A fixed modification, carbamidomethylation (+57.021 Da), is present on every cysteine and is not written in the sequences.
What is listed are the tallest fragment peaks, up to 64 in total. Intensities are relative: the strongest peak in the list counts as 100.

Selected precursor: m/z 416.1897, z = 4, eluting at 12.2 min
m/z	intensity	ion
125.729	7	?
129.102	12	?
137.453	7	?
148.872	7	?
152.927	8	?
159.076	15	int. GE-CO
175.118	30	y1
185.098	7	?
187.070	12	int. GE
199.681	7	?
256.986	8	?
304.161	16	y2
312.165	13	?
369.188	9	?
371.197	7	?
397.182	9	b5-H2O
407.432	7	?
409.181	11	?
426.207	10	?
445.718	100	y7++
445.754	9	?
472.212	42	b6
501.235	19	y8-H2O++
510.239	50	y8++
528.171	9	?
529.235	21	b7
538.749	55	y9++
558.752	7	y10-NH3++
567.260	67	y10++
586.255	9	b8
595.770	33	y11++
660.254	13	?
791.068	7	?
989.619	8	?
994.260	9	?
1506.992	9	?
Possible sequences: {"KGGS(fo)GGGGGESRDDIER": "long shot"}
Neutral mass: 1660.730 Da

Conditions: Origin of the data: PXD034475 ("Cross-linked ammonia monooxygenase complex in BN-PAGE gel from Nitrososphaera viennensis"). Organism of origin: Nitrososphaera viennensis EN76. Experimental condition: strain: EN76; material: membrane protein complex (ammonia monooxygenase band); treatment: DSSO cross-linking; medium: freshwater medium with ammonium chloride and pyruvate, continuous culture; extract: DDM membrane extract, BN-PAGE band 7. Digested with trypsin. Spectra were acquired by HCD fragmentation; the instrument was Q Exactive HF.